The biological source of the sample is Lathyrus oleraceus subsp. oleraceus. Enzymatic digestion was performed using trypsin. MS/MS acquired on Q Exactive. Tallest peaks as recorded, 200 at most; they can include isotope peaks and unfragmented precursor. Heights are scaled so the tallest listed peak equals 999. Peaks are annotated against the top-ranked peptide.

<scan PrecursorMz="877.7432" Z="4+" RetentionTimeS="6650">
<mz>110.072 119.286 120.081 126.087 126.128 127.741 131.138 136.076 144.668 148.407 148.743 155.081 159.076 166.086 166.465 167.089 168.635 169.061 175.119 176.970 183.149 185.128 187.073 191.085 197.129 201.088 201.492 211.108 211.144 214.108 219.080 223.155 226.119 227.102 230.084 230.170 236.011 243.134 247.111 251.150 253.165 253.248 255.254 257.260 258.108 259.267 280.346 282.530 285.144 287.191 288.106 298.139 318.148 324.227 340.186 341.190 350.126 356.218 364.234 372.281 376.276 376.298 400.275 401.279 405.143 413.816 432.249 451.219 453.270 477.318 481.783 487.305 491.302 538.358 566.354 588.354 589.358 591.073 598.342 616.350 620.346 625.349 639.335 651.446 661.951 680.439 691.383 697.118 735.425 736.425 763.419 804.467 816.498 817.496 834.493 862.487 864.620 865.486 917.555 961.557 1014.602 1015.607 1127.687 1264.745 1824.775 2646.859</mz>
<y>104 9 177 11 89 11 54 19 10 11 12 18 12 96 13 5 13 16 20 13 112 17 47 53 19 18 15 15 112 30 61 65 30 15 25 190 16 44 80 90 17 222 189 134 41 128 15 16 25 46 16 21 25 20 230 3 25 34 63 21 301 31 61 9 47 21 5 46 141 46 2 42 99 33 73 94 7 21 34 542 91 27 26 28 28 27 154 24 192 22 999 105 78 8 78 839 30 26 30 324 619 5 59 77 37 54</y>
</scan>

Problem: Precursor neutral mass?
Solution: Taking the proton mass 1.00728 off the m/z and then multiplying by 4 gives 3506.944 Da.

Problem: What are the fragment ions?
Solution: 110.07 (imm. H), 120.08 (imm. F), 126.13 (reporter ion), 131.14 (reporter ion), 159.08 (internal AD-CO), 183.15 (internal PL-CO), 185.13 (internal LA), 187.07 (internal AD), 191.09 (internal M(ox)A-CO), 201.09 (internal AE), 211.14 (internal PL), 219.08 (internal M(ox)A), 223.16 (internal LH-CO), 227.10 (internal EP), 230.17 (intact tag), 243.13 (internal LE), 247.11 (internal VM(ox)), 251.15 (internal LH), 258.11 (internal AAD), 287.19 (b_1), 298.14 (internal AEP), 318.15 (internal VM(ox)A), 324.23 (internal LPL), 340.19 (internal EPL), 341.19 (internal EPL M+1), 356.22 (internal LEI), 364.23 (internal LLH), 372.28 (a_2), 376.28 (y_1), 400.28 (b_2), 401.28 (b_2 M+1), 405.14 (internal M(ox)AAD), 453.27 (internal PLEI), 477.32 (internal ILLH), 487.31 (b_3), 491.30 (y_2), 566.35 (internal PLEIL), 588.35 (a_4), 589.36 (a_4 M+1), 598.34 (b_4-H2O), 616.35 (b_4), 620.35 (y_3), 639.34 (internal PLLAED), 691.38 (y_4), 735.43 (a_5), 736.43 (a_5 M+1), 763.42 (b_5), 804.47 (y_5), 834.49 (a_6), 862.49 (b_6), 917.56 (y_6), 961.56 (b_7), 1014.60 (y_7), 1015.61 (y_7 M+1), 1127.69 (y_8), 1264.75 (y_9)

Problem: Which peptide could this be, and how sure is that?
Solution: (tmt)-GISEFVVM(ox)AADAEPLEILLHLPLLAEDK(tmt)
How sure: 0.99